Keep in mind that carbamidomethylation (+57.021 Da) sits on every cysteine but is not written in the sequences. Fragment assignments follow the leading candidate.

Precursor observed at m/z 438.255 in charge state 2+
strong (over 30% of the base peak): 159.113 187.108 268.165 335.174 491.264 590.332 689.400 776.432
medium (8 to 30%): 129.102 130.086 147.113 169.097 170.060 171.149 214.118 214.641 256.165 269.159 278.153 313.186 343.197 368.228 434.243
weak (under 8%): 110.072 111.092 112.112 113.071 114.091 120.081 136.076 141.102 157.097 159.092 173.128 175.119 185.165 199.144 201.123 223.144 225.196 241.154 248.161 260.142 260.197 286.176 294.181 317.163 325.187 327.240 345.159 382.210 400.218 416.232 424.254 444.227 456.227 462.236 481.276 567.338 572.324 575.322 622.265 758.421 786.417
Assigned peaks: 147.113 = y1 +K, 278.153 = y2 +M, 335.174 = y3 +G, 434.243 = y4 +V, 491.264 = y5 +G, 590.332 = y6 +V, 689.400 = y7 +V, 776.432 = y8 +S, 187.108 = b2 +VS, 286.176 = b3 +V, 129.102 = y1-H2O, 130.086 = y1-NH3, 260.142 = y2-H2O, 317.163 = y3-H2O, 416.232 = y4-H2O, 758.421 = y8-H2O, 169.097 = b2-H2O, 268.165 = b3-H2O, 424.254 = b5-H2O, 159.113 = a2, 157.097 = internal VG, 171.149 = internal VV-CO, 199.144 = internal VV, 214.118 = internal GVG, 256.165 = internal VVG, 313.186 = internal VGVG, 343.197 = internal SVVG, 345.159 = internal GVGM
Putative peptide: VSVVGVGMK [very high]
PTMs: none
Molecular formula: C38H70N10O11S
Calculated monoisotopic mass: 874.4946 Da
Intensity explained: 84%
Bond coverage: 8 of 8
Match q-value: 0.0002
From protein: Aspartokinase (NAMH_1214, B9LAF0)
Observed mass: 874.495 Da
Order not shown by the fragments: none

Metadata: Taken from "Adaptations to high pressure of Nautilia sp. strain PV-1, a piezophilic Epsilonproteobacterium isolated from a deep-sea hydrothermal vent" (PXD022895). The sample is from Nautilia sp. PV-1. The study examines how hydrostatic pressure affects protein expression in a piezophilic, thermophilic, chemolithoautotrophic deep-sea vent bacterium. Cells were grown in a high-pressure continuous culture at high pressure (20 MPa) and low pressure, and in low-pressure batch culture, and compared by label-free spectral-counting proteomics with two biological and two technical replicates. Conditions of this sample: strain: PV-1; material: cells; genome: NZ_CP026530. For digestion, trypsin was used. Measured on Q Exactive HF.